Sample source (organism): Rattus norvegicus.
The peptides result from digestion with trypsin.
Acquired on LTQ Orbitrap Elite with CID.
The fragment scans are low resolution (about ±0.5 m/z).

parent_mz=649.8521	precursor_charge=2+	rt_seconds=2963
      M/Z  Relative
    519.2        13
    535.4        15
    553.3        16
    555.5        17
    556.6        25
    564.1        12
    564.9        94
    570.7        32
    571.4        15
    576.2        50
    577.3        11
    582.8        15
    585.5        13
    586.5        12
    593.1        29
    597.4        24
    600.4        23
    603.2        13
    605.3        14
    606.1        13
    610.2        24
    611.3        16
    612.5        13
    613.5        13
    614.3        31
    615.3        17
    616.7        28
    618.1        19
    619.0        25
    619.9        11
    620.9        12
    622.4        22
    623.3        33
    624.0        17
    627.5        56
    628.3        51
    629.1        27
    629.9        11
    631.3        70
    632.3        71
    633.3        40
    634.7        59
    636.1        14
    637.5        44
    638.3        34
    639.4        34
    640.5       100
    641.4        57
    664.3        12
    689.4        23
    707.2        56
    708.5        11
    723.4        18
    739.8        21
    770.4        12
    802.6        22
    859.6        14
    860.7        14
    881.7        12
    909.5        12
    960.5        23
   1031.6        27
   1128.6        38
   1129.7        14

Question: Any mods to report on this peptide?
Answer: Yes, this peptide carries carbamidomethylation on the N-terminus.

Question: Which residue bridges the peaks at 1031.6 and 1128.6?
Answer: The interval measures 97.0 and matches proline (P), residue mass 97.1.

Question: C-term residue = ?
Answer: It is lysine (K).

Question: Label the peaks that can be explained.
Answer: 519.2 (y4), 564.9 (y11++), 576.2 (y5), 577.3 (y5 isotope), 640.5 (precursor-H2O++), 689.4 (y6), 723.4 (b7), 802.6 (y7), 909.5 (b9), 960.5 (y9), 1031.6 (y10), 1128.6 (y11), 1129.7 (y11 isotope)

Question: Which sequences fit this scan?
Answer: [+57.0215]-LPASALLGEENK
P(correct): 0.85

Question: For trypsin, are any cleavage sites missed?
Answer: Zero missed sites.

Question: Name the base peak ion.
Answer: The m/z 640.5 peak is precursor-H2O++, meaning the whole peptide after loss of water.

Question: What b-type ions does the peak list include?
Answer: b7 and b9.

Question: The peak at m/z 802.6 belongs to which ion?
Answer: At m/z 802.6: y7, corresponding to the last 7 residues (LLGEENK), charge 1+.